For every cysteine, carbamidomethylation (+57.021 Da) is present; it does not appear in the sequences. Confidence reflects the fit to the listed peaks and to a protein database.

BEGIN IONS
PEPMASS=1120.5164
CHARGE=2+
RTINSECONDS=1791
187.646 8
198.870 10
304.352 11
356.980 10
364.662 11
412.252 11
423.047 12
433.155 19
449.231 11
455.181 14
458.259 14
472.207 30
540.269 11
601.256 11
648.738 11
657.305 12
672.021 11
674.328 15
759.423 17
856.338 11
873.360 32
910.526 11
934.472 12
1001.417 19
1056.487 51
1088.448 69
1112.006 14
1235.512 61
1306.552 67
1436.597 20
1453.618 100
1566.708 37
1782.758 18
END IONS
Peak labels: internal TDSE at 433.155, y3-NH3 at 455.181, b4 at 458.259, y3 at 472.207, y4 at 601.256, b6-NH3 at 657.305, b6 at 674.328, y7-NH3 at 856.338, y7 at 873.360, b8 at 934.472, y8 at 1001.417, y18++ at 1056.487, y9 at 1088.448, p-NH3++ at 1112.006, y10 at 1235.512, y11 at 1306.552, y12-NH3 at 1436.597, y12 at 1453.618, y13 at 1566.708, y15 at 1782.758
Putative IDs: {"KLTDSEIFAFSQANSEHCR": 0.99}
Elemental formula: C95H146N28O33S
Theoretical neutral mass: 2239.0328 Da
Precursor error: -6.5 ppm
Intensity explained: 81%
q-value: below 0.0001
From protein: Phosphoribosylformylglycinamidine synthase (purL, A5FAQ1)
Taxon: Flavobacterium johnsoniae
Residues whose order the peaks leave open: L2-D4, S5-E6, A13-S15, H17-R19

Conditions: Organism: Flavobacterium johnsoniae UW101. Recorded for this sample: strain: UW101; material: soluble fraction; extract: SDS-PAGE gel bands, trypsin digest. Enzyme: trypsin. Instrument used: Orbitrap Fusion Lumos.